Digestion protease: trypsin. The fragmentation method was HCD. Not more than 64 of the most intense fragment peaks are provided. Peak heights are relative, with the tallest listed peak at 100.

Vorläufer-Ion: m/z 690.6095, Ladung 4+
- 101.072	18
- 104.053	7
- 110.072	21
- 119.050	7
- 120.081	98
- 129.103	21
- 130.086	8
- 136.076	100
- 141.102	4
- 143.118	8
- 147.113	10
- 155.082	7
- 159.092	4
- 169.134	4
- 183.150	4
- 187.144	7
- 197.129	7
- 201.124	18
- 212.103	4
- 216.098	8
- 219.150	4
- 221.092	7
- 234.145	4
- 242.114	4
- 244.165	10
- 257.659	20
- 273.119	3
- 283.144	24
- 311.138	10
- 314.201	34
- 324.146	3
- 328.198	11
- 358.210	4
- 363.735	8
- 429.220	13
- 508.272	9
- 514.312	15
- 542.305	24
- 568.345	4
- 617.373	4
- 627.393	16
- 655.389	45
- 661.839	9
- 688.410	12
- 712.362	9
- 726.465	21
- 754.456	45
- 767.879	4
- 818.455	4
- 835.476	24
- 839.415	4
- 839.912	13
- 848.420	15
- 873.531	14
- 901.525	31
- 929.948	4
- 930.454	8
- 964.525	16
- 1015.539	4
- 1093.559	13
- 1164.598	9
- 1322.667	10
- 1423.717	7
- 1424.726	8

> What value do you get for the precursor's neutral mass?
2758.409 Da; that is (m/z − 1.00728) times 4.

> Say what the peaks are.
147.113 [y1 +K], 234.145 [y2 +S], 617.373 [y5 +NRL], 688.410 [y6 +A], 835.476 [y7 +F], 964.525 [y8 +E], 1093.559 [y9 +E], 1164.598 [y10 +A], 1322.667 [y12 +GT], 661.839 [y12++], 1423.717 [y13 +T], 712.362 [y13++], 848.420 [y16++ +GSQ], 929.948 [y17++ +Y], 429.220 [b4], 542.305 [b5 +I], 655.389 [b6 +I], 328.198 [b6++], 754.456 [b7 +V], 901.525 [b8 +F], 129.103 [y1-H2O], 130.086 [y1-NH3], 818.455 [y7-NH3], 767.879 [y14-NH3++], 839.415 [y16-H2O++], 839.912 [y16-NH3++], 514.312 [a5], 627.393 [a6], 726.465 [a7], 873.531 [a8], 201.124 [int. LS], 216.098 [int. SQ], 221.092 [int. YG], 273.119 [int. GSQ], 283.144 [int. FY-CO], 311.138 [int. FY], 101.072 [imm Q], 120.081 [imm F], 136.076 [imm Y], 930.454 [y17++ M+1], 1424.726 [y13 M+1]

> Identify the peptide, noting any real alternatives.
TGRNIIVFYGSQTGTAEEFANRLSK, high

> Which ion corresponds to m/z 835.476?
m/z 835.476 is labelled y7, which refers to the last 7 residues (FANRLSK), charge 1+.

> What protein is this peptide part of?
NADPH--cytochrome P450 reductase (Por, P37040), residues 76 to 100.

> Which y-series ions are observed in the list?
y1, y2, y5, y6, y7, y8, y9, y10, y12, y13, y16 and y17.